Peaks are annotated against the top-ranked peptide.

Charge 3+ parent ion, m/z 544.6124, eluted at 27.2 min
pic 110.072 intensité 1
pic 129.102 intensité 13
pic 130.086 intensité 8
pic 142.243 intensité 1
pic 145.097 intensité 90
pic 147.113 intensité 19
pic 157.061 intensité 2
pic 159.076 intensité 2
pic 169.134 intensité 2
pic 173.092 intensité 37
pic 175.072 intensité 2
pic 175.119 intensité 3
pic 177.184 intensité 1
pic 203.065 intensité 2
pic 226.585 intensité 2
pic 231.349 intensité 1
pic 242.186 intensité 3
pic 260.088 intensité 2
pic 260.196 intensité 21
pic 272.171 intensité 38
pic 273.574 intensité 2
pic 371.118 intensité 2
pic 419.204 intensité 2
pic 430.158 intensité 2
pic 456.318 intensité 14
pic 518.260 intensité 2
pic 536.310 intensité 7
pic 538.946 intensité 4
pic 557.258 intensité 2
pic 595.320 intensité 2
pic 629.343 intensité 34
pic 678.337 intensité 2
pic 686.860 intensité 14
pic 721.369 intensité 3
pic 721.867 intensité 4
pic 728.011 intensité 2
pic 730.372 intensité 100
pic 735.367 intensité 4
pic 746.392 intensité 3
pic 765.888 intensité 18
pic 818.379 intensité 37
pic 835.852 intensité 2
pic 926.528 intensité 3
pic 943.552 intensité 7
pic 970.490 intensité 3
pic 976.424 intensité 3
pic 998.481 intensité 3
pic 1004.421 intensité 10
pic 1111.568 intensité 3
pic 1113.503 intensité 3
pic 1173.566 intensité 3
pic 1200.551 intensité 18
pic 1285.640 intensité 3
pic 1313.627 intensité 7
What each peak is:
y13(2+)	730.37
a2	145.10
b2	173.09
y11(2+)	629.34
y2	260.20
y1	147.11
y14(2+)	765.89
y12(2+)	686.86
y4	456.32
y1-H2O	129.10
y1-NH3	130.09
y9(2+)	536.31
y8	943.55
y13-H2O(2+)+i	721.87
y13-H2O(2+)	721.37
y2-H2O	242.19
y8-NH3	926.53
int(SD-CO)	175.07
y12-NH3(2+)	678.34
int(SD)	203.07
int(SDG)	260.09
int(AS)	159.08
int(DGEQ)	430.16
Peptide: TASDGEQTTREPVLK - 0.99
Modified residues: none
Molecular formula: C67H114N20O27
Precursor error: -0.5 ppm
Order taken from the database: G5-E6, T8-E11, P12-V13

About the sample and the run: Sample organism: Homo sapiens. Peptide fragmentation: HCD.